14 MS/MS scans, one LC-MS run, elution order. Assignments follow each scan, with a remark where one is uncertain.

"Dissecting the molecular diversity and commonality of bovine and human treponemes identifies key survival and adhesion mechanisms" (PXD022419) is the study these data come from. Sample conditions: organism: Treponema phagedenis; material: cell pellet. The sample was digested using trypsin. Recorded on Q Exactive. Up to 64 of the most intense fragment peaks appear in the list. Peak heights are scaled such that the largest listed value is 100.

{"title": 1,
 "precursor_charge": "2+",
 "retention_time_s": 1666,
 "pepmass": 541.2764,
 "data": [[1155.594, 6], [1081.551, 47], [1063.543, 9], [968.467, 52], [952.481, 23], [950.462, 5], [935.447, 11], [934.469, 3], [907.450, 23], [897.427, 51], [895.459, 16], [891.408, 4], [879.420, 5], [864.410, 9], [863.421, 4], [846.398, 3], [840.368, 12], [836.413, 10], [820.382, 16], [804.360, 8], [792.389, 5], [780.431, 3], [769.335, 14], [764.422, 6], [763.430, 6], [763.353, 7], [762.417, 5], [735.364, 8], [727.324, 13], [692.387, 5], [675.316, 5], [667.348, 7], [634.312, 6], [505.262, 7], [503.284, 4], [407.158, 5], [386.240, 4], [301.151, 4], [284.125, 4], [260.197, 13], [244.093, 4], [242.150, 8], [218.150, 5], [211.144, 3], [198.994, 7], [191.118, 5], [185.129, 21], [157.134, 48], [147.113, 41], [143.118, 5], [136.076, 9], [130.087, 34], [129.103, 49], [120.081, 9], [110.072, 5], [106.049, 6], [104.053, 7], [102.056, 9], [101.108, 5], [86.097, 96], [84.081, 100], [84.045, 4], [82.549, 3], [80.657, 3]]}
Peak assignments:
147.113,y1 +K
218.150,y2 +A
727.324,y6
897.427,y8 +GI
968.467,y9 +A
185.129,b2 +LA
242.150,b3 +G
634.312,b6 +IQE(na)
763.353,b7 +E
864.410,b8 +T
935.447,b9 +A
129.103,y1-18
130.087,y1-17
879.420,y8-18
950.462,y9-18
846.398,b8-18
157.134,a2
735.364,a7
836.413,a8
907.450,a9
1081.551,precursor
84.045,imm(E-18)
84.081,imm(K-17)
86.097,imm(L/I)
101.108,imm(K)
102.056,imm(E)
Possible identities:
1. LAGIQEETAK plus a sodium ion in place of a proton (+21.982 Da), site not determined	0.90
Protein: Antigen TyF1 (FUT82_14230, A0A0B7GSH7)

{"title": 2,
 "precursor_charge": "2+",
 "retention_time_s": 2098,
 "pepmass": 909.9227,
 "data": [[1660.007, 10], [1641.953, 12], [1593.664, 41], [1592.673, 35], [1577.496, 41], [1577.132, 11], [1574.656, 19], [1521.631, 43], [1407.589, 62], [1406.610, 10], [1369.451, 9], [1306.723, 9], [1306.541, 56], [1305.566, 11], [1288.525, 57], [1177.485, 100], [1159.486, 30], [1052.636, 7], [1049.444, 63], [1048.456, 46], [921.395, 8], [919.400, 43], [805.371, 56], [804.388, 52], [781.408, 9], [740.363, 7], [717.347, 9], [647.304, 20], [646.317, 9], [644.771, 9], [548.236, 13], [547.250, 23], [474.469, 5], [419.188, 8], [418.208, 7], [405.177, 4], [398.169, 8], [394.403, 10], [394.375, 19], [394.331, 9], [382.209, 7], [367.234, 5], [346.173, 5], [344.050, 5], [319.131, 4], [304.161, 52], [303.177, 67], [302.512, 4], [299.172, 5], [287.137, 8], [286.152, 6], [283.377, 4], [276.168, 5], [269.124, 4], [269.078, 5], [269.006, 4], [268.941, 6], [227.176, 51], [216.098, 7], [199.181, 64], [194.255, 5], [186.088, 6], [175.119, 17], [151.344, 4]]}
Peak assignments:
175.119,y1 +R
303.177,y2 +Q
418.208,y3 +D
547.250,y4 +E
646.317,y5 +V
717.347,y6 +A
804.388,y7 +S
1048.456,y9 +ED
1306.541,y11 +Q(deam)E
1407.589,y12 +T
1521.631,y13 +N
1592.673,y14 +A
227.176,b2 +IL
286.152,y2-17
1159.486,y10-18
1288.525,y11-18
644.771,y11-18^2
1574.656,y14-18
199.181,a2
186.088,internal AN
216.098,internal NT
269.124,internal ANT-18
287.137,internal ANT
299.172,internal LAN
1593.664,y14 M+1
Possible identities:
1. ILANTQ(deam)EEDSAVEDQR	0.85
2. ILAN(deam)TQEEDSAVEDQR	0.10
Mass error: +1.6 ppm
Bond coverage: 12 of 15
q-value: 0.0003

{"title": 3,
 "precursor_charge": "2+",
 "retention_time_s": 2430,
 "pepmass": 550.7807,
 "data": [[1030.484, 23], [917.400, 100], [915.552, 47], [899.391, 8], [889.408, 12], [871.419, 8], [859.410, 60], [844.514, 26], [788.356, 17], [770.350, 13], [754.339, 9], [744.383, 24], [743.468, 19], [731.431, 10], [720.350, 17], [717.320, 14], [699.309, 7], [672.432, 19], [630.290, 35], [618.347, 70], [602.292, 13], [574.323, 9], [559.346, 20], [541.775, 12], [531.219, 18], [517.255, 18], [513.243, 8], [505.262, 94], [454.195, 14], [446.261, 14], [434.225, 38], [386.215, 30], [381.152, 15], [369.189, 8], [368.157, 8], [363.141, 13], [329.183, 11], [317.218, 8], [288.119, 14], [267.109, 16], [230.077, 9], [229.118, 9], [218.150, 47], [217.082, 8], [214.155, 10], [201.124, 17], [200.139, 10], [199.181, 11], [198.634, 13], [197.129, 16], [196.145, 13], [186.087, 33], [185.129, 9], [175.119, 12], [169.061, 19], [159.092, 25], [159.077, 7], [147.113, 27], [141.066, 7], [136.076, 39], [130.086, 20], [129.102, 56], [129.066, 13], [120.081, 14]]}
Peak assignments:
175.119,y1 +R
386.215,y4 +PGG
517.255,y5 +M
744.383,y8 +GGL
859.410,y9 +N(deam)
369.189,y4-17
454.195,b5-17
214.155,a2
329.183,a3
541.775,precursor-18^2
Possible identities:
1. QIN(deam)GGLMPGGR	0.85
2. another sequence or form	0.15
Mass error: +2.2 ppm
Bond coverage: 5 of 10
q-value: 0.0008

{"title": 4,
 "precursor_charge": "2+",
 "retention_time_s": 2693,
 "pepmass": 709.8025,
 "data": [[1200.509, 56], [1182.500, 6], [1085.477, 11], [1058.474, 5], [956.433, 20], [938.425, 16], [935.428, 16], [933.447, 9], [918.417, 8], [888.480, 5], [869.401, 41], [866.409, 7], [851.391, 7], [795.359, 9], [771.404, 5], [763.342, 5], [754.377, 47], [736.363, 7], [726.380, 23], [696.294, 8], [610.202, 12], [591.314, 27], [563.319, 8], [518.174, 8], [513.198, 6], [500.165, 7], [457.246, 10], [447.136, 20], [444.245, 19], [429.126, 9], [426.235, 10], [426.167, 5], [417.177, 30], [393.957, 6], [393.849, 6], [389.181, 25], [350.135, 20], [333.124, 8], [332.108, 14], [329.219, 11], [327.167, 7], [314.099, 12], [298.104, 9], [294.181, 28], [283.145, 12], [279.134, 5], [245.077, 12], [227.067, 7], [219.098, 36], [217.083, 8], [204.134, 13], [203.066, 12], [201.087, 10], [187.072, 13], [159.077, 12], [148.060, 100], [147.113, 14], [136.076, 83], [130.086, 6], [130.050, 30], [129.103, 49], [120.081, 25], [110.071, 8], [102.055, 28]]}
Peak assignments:
148.060,y1 +E
219.098,y2 +A
329.219,b3 +KLS
444.245,b4 +D
591.314,b5 +F
754.377,b6 +Y
869.401,b7 +N(deam)
956.433,b8 +S
1085.477,b9 +E
1200.509,b10 +D
130.050,y1-18
201.087,y2-18
426.235,b4-18
736.363,b6-18
851.391,b7-18
938.425,b8-18
1182.500,b10-18
563.319,a5
726.380,a6
159.077,internal DA-28
187.072,internal DA
203.066,internal SD
217.083,internal SE
227.067,internal ED-18
245.077,internal ED
314.099,internal N(deam)SE-18
332.108,internal N(deam)SE
350.135,internal SDF
426.167,internal DFY
447.136,internal N(deam)SED
513.198,internal SDFY
102.055,imm(E)
120.081,imm(F)
136.076,imm(Y)
Possible identities:
1. KLSDFYN(deam)SEDAE	0.99
Mass error: +1.4 ppm
Bond coverage: 9 of 11
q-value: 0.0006
Protein: Large ribosomal subunit protein uL4 (rplD, A0A0B7H216)

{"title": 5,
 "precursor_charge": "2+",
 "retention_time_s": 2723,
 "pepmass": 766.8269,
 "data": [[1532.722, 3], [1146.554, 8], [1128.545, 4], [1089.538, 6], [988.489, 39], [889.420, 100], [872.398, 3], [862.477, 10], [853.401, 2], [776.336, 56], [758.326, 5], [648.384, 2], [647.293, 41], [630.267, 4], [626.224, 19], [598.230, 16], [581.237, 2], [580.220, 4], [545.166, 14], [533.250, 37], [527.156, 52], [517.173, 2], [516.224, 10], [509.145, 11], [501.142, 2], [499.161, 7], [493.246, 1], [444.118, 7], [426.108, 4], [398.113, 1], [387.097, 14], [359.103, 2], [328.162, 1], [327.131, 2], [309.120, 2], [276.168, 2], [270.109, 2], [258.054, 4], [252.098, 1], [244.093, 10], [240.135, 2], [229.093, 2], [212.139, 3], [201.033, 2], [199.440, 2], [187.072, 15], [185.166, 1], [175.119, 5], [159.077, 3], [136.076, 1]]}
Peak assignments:
175.119,y1 +R
276.168,y2 +T
533.250,y4 +PC(cam)
647.293,y5 +N
776.336,y6 +E
889.420,y7 +I
988.489,y8 +V
1089.538,y9 +T
1146.554,y10 +G
201.033,b2 +C(pyrocam)G
258.054,b3 +G
387.097,b4 +E
444.118,b5 +G
545.166,b6 +T
516.224,y4-17
630.267,y5-17
872.398,y7-17
1128.545,y10-18
426.108,b5-18
527.156,b6-18
626.224,b7-18
359.103,a4
517.173,a6
159.077,internal GT
187.072,internal GE
244.093,internal EN
Possible identities:
1. C(pyrocam)GGEGTVIENPC(cam)TR	0.75
2. another sequence or form	0.25

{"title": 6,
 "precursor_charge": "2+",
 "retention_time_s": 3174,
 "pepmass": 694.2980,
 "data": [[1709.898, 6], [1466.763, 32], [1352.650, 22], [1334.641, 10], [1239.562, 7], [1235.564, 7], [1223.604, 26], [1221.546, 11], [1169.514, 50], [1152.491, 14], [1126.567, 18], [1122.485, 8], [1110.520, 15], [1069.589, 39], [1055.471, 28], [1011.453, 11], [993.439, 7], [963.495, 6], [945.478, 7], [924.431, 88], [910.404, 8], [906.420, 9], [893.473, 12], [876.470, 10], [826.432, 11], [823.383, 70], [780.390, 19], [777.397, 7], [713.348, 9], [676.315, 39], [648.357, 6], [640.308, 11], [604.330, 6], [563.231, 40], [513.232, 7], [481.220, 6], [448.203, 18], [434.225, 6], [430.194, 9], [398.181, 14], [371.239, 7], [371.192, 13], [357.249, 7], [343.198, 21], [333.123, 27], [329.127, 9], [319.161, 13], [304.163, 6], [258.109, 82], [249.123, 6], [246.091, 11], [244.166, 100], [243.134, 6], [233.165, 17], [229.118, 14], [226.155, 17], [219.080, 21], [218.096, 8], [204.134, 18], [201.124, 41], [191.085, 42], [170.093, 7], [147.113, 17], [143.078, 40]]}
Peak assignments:
147.113,y1 +K
204.134,y2 +G
319.161,y3 +N(deam)
448.203,y4 +E
563.231,y5 +D
676.315,y6 +L
823.383,y7 +F
924.431,y8 +T
1055.471,y9 +M
1169.514,y10 +N
219.080,b2 +SM
333.123,b3 +N
430.194,y4-18
906.420,y8-18
1152.491,y10-17
191.085,a2
Possible identities:
1. SMNMTFLDEN(deam)GK	0.99
Mass error: +1.4 ppm
Bond coverage: 10 of 11
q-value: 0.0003
Protein: Proline--tRNA ligase (proS, A0A0B7H3D2)

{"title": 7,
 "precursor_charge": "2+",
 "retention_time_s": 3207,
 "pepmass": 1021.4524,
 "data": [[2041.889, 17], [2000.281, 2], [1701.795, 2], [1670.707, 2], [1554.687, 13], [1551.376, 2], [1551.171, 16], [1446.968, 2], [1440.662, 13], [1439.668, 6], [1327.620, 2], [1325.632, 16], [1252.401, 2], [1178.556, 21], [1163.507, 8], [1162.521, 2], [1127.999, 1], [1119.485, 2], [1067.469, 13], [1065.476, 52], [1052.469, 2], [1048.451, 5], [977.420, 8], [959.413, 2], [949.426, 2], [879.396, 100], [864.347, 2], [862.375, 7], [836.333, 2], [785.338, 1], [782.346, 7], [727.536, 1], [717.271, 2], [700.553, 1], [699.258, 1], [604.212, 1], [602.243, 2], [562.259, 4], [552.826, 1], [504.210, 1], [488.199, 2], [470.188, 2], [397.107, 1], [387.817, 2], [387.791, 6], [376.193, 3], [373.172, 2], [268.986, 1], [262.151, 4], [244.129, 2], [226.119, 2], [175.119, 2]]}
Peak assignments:
175.119,y1 +R
262.151,y2 +S
376.193,y3 +N
562.259,y5 +GE
782.346,y7 +GY
879.396,y8 +P
1065.476,y9 +W
1178.556,y10 +I
1325.632,y11 +F
1439.668,y12 +N
1554.687,y13 +D
244.129,b2 +KD
373.172,b3 +E
488.199,b4 +N(deam)
717.271,b6 +DN
864.347,b7 +F
977.420,b8 +I
1163.507,b9 +W
862.375,y8-17
1048.451,y9-17
226.119,b2-18
470.188,b4-18
699.258,b6-18
959.413,b8-18
949.426,a8
2041.889,precursor
504.210,internal PGYGE
Possible identities:
1. KDEN(deam)DNFIWPGYGENSR	0.60
2. KDENDN(deam)FIWPGYGENSR	0.40
Protein: Phosphoenolpyruvate carboxykinase [GTP] (pckG, A0A0B7H049)

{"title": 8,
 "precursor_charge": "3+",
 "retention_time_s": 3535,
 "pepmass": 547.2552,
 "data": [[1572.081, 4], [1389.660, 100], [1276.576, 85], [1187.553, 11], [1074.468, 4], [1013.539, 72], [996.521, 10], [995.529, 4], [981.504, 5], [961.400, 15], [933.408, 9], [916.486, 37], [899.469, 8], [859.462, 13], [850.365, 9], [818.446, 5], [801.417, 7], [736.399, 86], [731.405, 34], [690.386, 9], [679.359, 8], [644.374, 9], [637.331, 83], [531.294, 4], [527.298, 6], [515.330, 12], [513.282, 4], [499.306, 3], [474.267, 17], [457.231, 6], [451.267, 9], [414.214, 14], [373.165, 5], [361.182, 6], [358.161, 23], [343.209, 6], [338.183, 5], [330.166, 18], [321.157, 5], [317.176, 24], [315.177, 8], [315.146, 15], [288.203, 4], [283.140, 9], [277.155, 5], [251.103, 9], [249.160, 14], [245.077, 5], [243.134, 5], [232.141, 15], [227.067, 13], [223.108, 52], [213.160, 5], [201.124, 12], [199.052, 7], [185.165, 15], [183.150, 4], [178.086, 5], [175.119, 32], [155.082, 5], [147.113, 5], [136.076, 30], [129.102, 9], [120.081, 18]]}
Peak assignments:
175.119,y1 +R
338.183,y2 +Y
451.267,y3 +L
679.359,y5 +MP
1276.576,y11
1389.660,y12 +I
251.103,b2 +SY
961.400,b9
321.157,y2-17
531.294,y4-17
223.108,a2
933.408,a9
120.081,imm(F)
136.076,imm(Y)
Possible identities:
1. SYIGFEGGQMPLYR and a sodium ion in place of a proton (+21.982 Da), position not fixed by the fragments	0.40
2. another sequence or form	0.60

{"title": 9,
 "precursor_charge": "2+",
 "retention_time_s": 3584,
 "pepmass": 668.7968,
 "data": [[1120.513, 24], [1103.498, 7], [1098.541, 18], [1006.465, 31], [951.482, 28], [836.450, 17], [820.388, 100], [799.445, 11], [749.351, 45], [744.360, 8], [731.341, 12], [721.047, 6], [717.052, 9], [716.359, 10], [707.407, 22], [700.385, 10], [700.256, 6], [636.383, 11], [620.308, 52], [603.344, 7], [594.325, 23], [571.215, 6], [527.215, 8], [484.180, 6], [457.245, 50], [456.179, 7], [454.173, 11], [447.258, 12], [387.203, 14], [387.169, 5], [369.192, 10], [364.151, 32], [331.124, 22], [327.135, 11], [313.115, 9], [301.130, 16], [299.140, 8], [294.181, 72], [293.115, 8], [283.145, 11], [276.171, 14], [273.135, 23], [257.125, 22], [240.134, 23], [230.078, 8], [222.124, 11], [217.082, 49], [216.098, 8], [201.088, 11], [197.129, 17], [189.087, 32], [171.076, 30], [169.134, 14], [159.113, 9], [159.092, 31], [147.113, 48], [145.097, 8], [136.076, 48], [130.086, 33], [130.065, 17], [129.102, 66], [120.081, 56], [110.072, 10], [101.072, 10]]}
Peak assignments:
147.113,y1 +K
294.181,y2 +F
457.245,y3 +Y
620.308,y4 +Y
749.351,y5 +E
820.388,y6 +A
1006.465,y7 +W
1120.513,y8 +N
217.082,b2 +TN(deam)
331.124,b3 +N
129.102,y1-18
130.086,y1-17
276.171,y2-18
731.341,y5-18
313.115,b3-18
571.215,b5-17
700.256,b6-17
189.087,a2
201.088,internal AE
230.078,internal N(deam)N
273.135,internal NW-28
293.115,internal EY
299.140,internal YY-28
301.130,internal NW
327.135,internal YY
364.151,internal AEY
387.169,internal WAE
456.179,internal EYY
527.215,internal AEYY
120.081,imm(F)
136.076,imm(Y)
159.092,imm(W)
Possible identities:
1. TN(deam)NWAEYYFK	0.98
Mass error: +1.4 ppm
Bond coverage: 8 of 9
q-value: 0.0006
Protein: Uncharacterized protein (FUT82_06465, A0A0B7GV07)

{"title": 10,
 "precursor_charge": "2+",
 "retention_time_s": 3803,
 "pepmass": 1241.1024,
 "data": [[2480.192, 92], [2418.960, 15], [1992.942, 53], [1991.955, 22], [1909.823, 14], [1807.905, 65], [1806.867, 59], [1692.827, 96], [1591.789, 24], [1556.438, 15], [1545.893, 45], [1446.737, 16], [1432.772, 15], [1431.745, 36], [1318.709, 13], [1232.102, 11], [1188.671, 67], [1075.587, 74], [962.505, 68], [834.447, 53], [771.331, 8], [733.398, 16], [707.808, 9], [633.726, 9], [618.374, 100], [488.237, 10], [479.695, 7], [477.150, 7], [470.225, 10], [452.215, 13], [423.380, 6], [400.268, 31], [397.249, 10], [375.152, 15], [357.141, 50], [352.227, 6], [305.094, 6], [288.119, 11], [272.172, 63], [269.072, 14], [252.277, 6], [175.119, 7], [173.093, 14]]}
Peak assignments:
175.119,y1 +R
272.172,y2 +P
400.268,y3 +K
618.374,y5 +AF
733.398,y6 +D
834.447,y7 +T
962.505,y8 +Q
1075.587,y9 +L
1188.671,y10 +L
1431.745,y12 +NE
1591.789,y13 +C(cam)
1692.827,y14 +T
1806.867,y15 +N
1992.942,y16 +W
173.093,b2 +TA
288.119,b3 +D
375.152,b4 +S
488.237,b5 +I
357.141,b4-18
470.225,b5-18
771.331,b7-17
1232.102,precursor-17^2
2480.192,precursor
Possible identities:
1. TADSIWNTC(cam)NELLQTDAFKPR selected as M+1	0.99
Bond coverage: 17 of 20
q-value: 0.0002
Protein: Uronate isomerase (uxaC, A0A0B7H3E9)

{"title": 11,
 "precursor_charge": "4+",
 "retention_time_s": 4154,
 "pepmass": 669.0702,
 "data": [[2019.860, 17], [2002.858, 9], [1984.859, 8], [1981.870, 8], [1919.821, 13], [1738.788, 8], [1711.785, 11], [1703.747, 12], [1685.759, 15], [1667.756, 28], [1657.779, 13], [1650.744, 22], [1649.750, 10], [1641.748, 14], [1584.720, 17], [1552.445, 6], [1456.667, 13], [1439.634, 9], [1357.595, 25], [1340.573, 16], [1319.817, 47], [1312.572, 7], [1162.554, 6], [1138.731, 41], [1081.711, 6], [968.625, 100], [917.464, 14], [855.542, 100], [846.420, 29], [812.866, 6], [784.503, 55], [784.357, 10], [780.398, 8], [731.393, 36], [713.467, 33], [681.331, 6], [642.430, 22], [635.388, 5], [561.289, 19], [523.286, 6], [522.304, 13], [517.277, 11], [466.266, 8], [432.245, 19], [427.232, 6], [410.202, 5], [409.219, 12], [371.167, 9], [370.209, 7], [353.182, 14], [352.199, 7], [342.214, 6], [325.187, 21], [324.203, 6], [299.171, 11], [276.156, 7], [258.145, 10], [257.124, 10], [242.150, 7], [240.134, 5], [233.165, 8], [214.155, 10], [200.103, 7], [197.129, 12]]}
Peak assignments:
276.156,y2 +EK
432.245,y4 +GV
561.289,y5 +E
731.393,y7 +GL
846.420,y8 +D
917.464,y9 +A
1703.747,y17
1919.821,y19 +SE
242.150,b2 +QI
299.171,b3 +G
427.232,b4 +Q
1357.595,b12
1456.667,b13 +V
1584.720,b15 +AG
1685.759,b16 +T
258.145,y2-18
2002.858,y20-18
409.219,b4-18
410.202,b4-17
522.304,b5-18
523.286,b5-17
635.388,b6-18
1340.573,b12-17
1439.634,b13-17
1667.756,b16-18
1738.788,b17-18
1981.870,b20-18
214.155,a2
1657.779,a16
Possible identities:
1. QIGQILTSEGYEVAGTAADGLEGVEK, carrying a calcium ion in place of two protons (+37.947 Da) at an undetermined site	0.90
Protein: Chemotaxis protein CheY (cheY, A0A0B7GSC5)

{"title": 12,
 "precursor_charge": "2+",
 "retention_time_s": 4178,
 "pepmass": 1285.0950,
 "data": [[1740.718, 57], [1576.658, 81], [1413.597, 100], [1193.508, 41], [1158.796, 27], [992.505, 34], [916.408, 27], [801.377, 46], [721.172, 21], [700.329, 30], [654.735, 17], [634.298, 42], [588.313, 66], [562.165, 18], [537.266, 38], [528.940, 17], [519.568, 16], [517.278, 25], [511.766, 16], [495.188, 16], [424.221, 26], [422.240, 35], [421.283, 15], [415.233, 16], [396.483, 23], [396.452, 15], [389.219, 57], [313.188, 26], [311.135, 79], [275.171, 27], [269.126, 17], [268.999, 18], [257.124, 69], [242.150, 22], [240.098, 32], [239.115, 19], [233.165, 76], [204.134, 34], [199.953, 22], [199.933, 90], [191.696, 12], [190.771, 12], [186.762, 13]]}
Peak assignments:
204.134,y2 +GK
275.171,y3 +A
422.240,y4 +F
537.266,y5 +D
700.329,y6 +Y
801.377,y7 +T
916.408,y8 +D
1193.508,y10 +NY
1413.597,y12 +GY
1576.658,y13 +Y
389.219,b3 +FIQ
517.278,b4 +Q
588.313,b5 +A
233.165,a2
242.150,internal IQ
257.124,internal QQ
313.188,internal QAL
Possible identities:
1. FIQQALQYYGYNYDTYDFAGK selected as M+1	0.99
Bond coverage: 13 of 20
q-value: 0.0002
Protein: HAMP domain protein (FUT82_10815, A0A0B7GWJ1)

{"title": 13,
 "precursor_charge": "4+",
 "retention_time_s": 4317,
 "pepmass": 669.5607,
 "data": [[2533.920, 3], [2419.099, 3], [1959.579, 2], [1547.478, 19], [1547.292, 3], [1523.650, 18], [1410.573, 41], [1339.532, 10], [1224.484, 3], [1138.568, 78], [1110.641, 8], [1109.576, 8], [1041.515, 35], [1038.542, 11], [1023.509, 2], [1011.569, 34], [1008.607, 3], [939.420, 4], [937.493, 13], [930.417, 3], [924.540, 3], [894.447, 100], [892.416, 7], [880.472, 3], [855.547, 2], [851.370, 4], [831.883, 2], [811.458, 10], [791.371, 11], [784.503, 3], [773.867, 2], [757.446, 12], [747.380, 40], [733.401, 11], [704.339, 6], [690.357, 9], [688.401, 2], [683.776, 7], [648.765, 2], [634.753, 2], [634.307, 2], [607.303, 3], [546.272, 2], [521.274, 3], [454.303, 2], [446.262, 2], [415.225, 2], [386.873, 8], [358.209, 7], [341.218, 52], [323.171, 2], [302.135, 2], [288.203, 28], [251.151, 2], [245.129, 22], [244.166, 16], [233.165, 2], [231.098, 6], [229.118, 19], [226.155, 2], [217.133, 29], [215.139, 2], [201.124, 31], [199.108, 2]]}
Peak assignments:
244.166,y2 +PK
358.209,y3 +N
415.225,y4 +G
546.272,y5 +M
704.339,y7 +GT
791.371,y8 +S
892.416,y9 +T
939.420,y18^2
199.108,b2 +TP
1339.532,b13
1410.573,b14 +A
1523.650,b15 +I
226.155,y2-18
930.417,y18-18^2
Possible identities:
1. TPSIEQAASEDTAAILFTSGTMGNPK with a calcium ion in place of two protons (+37.947 Da); the site is not settled	0.40
2. another sequence or form	0.60

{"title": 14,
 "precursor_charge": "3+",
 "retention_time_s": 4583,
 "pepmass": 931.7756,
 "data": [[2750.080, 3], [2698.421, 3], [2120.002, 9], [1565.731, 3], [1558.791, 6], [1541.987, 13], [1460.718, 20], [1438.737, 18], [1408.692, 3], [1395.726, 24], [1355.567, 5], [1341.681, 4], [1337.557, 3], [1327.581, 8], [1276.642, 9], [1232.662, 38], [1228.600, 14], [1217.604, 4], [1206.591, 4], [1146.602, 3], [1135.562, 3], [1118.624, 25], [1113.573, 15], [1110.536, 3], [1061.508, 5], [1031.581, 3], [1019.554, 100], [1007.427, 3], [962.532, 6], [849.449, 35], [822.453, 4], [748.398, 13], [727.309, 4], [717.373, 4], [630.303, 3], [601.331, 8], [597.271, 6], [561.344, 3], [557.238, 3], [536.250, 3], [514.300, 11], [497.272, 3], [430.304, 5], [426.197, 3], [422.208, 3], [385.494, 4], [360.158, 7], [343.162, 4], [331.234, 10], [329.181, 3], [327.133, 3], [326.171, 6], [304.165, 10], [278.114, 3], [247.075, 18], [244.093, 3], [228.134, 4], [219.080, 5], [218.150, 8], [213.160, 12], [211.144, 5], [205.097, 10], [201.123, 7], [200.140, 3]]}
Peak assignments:
218.150,y2 +AK
331.234,y3 +L
430.304,y4 +V
561.344,y5 +M
822.453,y7 +NF
1113.573,y9 +YQ
1228.600,y10 +D
1341.681,y11 +L
1438.737,y12 +P
2120.002,y18
247.075,b2 +MD
360.158,b3 +I
1355.567,b12
1565.731,b14 +PL
200.140,y2-18
201.123,y2-17
557.238,b5-18
1337.557,b12-18
219.080,a2
1327.581,a12
326.171,internal PLD
329.181,internal INT
343.162,internal DIN
Possible identities:
1. MDINTVSEVNETPLDYQNFMVLAK plus a sodium ion in place of a proton (+21.982 Da), site not determined	0.90
Protein: Basic membrane protein (tpn39b, A0A0B7GTT8)